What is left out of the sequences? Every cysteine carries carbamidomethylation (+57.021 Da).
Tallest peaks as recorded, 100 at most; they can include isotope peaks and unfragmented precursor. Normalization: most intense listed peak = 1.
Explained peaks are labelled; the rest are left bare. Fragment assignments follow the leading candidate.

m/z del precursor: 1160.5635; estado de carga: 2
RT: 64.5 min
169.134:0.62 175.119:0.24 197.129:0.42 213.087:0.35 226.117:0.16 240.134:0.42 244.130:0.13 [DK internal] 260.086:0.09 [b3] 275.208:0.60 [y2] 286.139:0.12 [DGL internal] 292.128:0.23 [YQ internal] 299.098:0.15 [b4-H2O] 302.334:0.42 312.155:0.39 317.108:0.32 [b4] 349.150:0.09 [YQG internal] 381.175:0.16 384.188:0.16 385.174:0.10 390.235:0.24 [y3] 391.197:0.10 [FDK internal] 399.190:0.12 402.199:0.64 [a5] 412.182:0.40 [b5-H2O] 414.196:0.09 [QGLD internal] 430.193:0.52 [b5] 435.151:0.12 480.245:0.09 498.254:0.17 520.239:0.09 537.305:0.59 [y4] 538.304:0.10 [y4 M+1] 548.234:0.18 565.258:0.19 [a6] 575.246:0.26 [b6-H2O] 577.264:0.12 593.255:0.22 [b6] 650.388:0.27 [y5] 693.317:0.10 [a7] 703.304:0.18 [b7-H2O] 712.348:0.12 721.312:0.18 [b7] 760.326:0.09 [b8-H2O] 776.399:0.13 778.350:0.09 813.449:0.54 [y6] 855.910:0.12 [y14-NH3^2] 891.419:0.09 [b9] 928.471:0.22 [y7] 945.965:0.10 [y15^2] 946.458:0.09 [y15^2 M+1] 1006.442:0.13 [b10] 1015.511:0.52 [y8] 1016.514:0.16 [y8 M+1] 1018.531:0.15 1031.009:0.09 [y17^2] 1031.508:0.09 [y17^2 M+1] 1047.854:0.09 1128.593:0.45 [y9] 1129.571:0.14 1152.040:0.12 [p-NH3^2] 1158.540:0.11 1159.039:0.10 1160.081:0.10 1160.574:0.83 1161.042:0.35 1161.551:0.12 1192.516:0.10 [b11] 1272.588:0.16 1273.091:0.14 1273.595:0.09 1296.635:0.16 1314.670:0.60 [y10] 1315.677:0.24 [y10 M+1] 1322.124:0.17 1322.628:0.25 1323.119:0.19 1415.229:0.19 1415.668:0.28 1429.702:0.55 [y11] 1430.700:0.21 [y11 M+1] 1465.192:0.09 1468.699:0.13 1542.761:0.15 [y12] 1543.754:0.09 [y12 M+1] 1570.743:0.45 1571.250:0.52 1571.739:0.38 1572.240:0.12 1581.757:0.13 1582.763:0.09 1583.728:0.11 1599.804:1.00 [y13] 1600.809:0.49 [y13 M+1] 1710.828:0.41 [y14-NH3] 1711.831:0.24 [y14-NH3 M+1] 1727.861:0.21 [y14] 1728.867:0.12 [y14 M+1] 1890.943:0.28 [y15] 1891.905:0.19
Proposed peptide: SGDGLYQGLDWLSDYIFDKK (confident)
Modified residues: none
Chemical formula: C107H154N24O34
Protein: ADP-ribosylation factor (QR46_4134, A0A132NP56)
Position in protein: 164-183
Protein's organism: Giardia duodenalis
Measured neutral mass: 2319.112 Da
Stretches of unproven order: S1-D3

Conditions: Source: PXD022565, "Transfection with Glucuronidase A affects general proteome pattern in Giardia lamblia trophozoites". The sample derives from Giardia duodenalis assemblage B. Sample conditions: strain: WBC6; material: trophozoites; genotype: wild type (untransfected); medium: modified TYI-S-33. The digestion used trypsin. These are HCD spectra acquired on Q Exactive HF.